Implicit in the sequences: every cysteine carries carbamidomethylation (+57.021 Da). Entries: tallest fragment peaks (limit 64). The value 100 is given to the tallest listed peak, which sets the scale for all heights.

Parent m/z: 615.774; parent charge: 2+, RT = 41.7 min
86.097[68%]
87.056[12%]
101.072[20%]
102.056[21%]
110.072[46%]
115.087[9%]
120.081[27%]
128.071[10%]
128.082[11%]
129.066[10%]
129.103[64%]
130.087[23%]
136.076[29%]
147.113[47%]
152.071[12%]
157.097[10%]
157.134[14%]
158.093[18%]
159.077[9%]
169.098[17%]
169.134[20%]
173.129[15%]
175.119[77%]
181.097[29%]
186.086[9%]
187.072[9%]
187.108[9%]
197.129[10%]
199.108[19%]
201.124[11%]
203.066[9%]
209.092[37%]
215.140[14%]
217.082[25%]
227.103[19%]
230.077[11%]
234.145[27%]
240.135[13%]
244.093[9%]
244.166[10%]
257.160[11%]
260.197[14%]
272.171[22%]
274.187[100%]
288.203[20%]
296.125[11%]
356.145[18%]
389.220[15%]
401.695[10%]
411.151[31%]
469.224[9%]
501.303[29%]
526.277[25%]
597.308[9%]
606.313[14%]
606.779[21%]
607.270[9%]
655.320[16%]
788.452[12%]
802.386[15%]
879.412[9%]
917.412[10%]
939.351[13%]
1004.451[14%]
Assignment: EPSDFEHDVR
Est. probability: 99%
Modifications: none | Cleavages seen: 8 of 9 | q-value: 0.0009 | Protein match: Bromodomain-containing protein bet-1 (bet-1, Q95Y80) | Protein positions: 323-332 | Organism: Caenorhabditis elegans | Observed mass: 1229.533 Da | Order not fixed by the main ion series: E1-P2
Ion assignments:
86.097[68%] = n/a
87.056[12%] = n/a
101.072[20%] = n/a
102.056[21%] = a1
110.072[46%] = Imm-H
115.087[9%] = n/a
120.081[27%] = Imm-F
128.071[10%] = n/a
128.082[11%] = n/a
129.066[10%] = n/a
129.103[64%] = n/a
130.087[23%] = n/a
136.076[29%] = n/a
147.113[47%] = n/a
152.071[12%] = n/a
157.097[10%] = n/a
157.134[14%] = n/a
158.093[18%] = y1-NH3
159.077[9%] = n/a
169.098[17%] = n/a
169.134[20%] = n/a
173.129[15%] = n/a
175.119[77%] = y1
181.097[29%] = n/a
186.086[9%] = n/a
187.072[9%] = n/a
187.108[9%] = n/a
197.129[10%] = n/a
199.108[19%] = a2
201.124[11%] = n/a
203.066[9%] = int SD
209.092[37%] = b2-H2O
215.140[14%] = n/a
217.082[25%] = n/a
227.103[19%] = b2
230.077[11%] = n/a
234.145[27%] = n/a
240.135[13%] = n/a
244.093[9%] = n/a
244.166[10%] = n/a
257.160[11%] = y2-NH3
260.197[14%] = n/a
272.171[22%] = n/a
274.187[100%] = y2
288.203[20%] = n/a
296.125[11%] = b3-H2O
356.145[18%] = n/a
389.220[15%] = y3
401.695[10%] = y6++
411.151[31%] = b4-H2O
469.224[9%] = n/a
501.303[29%] = n/a
526.277[25%] = y4
597.308[9%] = n/a
606.313[14%] = n/a
606.779[21%] = parent-H2O++
607.270[9%] = parent-NH3++
655.320[16%] = y5
788.452[12%] = n/a
802.386[15%] = y6
879.412[9%] = n/a
917.412[10%] = y7
939.351[13%] = b8-H2O
1004.451[14%] = y8

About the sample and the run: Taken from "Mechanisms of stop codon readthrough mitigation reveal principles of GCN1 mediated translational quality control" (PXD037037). The study's record names Caenorhabditis elegans and Homo sapiens. Digestion of the proteins employed trypsin. How were the spectra acquired? On Q Exactive HF, using HCD.